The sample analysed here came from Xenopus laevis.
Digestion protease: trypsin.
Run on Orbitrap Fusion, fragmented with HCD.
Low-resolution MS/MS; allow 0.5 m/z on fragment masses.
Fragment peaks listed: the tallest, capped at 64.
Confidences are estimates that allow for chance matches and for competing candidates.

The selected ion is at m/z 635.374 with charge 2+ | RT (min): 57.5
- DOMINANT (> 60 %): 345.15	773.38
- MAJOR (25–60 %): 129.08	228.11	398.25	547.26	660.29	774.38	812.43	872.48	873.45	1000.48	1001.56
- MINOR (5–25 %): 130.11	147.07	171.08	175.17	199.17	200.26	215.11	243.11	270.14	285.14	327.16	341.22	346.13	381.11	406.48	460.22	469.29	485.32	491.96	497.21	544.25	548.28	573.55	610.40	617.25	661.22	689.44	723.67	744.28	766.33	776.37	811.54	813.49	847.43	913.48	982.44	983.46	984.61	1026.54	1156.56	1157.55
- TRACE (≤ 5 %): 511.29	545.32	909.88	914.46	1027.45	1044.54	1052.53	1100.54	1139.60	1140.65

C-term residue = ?
That is lysine (K).

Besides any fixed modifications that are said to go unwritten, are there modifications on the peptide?
Nope.

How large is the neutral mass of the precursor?
1268.733 Da, which is the difference m/z − 1.00728 multiplied by 2.

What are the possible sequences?
LGVQVIISDPTK [confident]

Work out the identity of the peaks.
- 129.08: y1-H2O
- 147.07: y1
- 171.08: b2
- 270.14: b3
- 327.16: y3-H2O
- 345.15: y3
- 381.11: b4-NH3
- 398.25: b4
- 460.22: y4
- 469.29: a5
- 497.21: b5
- 547.26: y5
- 548.28: y5 iso1
- 610.40: b6
- 660.29: y6
- 661.22: y6 iso1
- 773.38: y7
- 774.38: y7 iso1
- 872.48: y8
- 982.44: y9-H2O
- 983.46: y9-NH3
- 984.61: y9-NH3 iso1
- 1000.48: y9
- 1001.56: y9 iso1
- 1139.60: y11-NH3
- 1140.65: y11-NH3 iso1
- 1156.56: y11
- 1157.55: y11 iso1

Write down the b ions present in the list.
b2, b3, b4, b5 and b6.

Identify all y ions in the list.
y1, y3, y4, y5, y6, y7, y8, y9 and y11.

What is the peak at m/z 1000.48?
For m/z 1000.48, the assignment is y9: the last 9 residues (QVIISDPTK), charge 1+.

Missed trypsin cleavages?
None.